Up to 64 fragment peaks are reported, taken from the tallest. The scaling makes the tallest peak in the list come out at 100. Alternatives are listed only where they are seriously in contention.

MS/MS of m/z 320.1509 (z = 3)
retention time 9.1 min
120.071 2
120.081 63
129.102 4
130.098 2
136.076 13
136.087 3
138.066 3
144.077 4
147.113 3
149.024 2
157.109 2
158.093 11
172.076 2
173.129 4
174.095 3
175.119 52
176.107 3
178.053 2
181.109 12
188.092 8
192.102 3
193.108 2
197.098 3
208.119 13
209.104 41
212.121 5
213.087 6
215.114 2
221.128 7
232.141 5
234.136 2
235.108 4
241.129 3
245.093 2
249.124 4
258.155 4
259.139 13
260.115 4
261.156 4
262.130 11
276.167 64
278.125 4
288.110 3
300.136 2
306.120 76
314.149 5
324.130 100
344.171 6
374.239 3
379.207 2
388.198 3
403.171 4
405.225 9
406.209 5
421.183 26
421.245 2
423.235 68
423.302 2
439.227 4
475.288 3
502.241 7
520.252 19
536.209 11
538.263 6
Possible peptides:
1. HADPDFTR (99%)
Chemical formula: C41H59N13O14 | Theoretical neutral mass: 957.4304 Da | Intensity explained: 80% | Cleavages seen: 6 of 7 | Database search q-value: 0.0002 | From protein: Inter-alpha-trypsin inhibitor heavy chain H2 (ITIH2, P19823) | Location: 574-581
Peak assignments:
120.071 2 "unassigned"
120.081 63 "F immonium"
129.102 4 "unassigned"
130.098 2 "unassigned"
136.076 13 "unassigned"
136.087 3 "unassigned"
138.066 3 "unassigned"
144.077 4 "unassigned"
147.113 3 "unassigned"
149.024 2 "unassigned"
157.109 2 "y1-H2O"
158.093 11 "y1-NH3"
172.076 2 "unassigned"
173.129 4 "unassigned"
174.095 3 "unassigned"
175.119 52 "y1"
176.107 3 "unassigned"
178.053 2 "unassigned"
181.109 12 "a2"
188.092 8 "unassigned"
192.102 3 "unassigned"
193.108 2 "unassigned"
197.098 3 "unassigned"
208.119 13 "unassigned"
209.104 41 "b2"
212.121 5 "y3 2+"
213.087 6 "internal-DP"
215.114 2 "unassigned"
221.128 7 "internal-FT-CO"
232.141 5 "unassigned"
234.136 2 "unassigned"
235.108 4 "unassigned"
241.129 3 "unassigned"
245.093 2 "unassigned"
249.124 4 "internal-FT"
258.155 4 "y2-H2O"
259.139 13 "y2-NH3"
260.115 4 "unassigned"
261.156 4 "unassigned"
262.130 11 "unassigned"
276.167 64 "y2"
278.125 4 "unassigned"
288.110 3 "unassigned"
300.136 2 "unassigned"
306.120 76 "b3-H2O"
314.149 5 "prec-H2O 3+"
324.130 100 "b3"
344.171 6 "unassigned"
374.239 3 "unassigned"
379.207 2 "unassigned"
388.198 3 "unassigned"
403.171 4 "b4-H2O"
405.225 9 "y3-H2O"
406.209 5 "y3-NH3"
421.183 26 "b4"
421.245 2 "unassigned"
423.235 68 "y3"
423.302 2 "unassigned"
439.227 4 "unassigned"
475.288 3 "unassigned"
502.241 7 "unassigned"
520.252 19 "y4-H2O"
536.209 11 "b5"
538.263 6 "y4"

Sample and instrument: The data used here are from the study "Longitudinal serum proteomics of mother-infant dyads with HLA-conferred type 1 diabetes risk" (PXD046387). Sample origin: Homo sapiens. Recorded for this sample: material: serum; clinical group: HLA-conferred type 1 diabetes risk; time: time of delivery. Protein digestion was performed with trypsin. Precursors were fragmented using HCD; instrument: Q Exactive HF.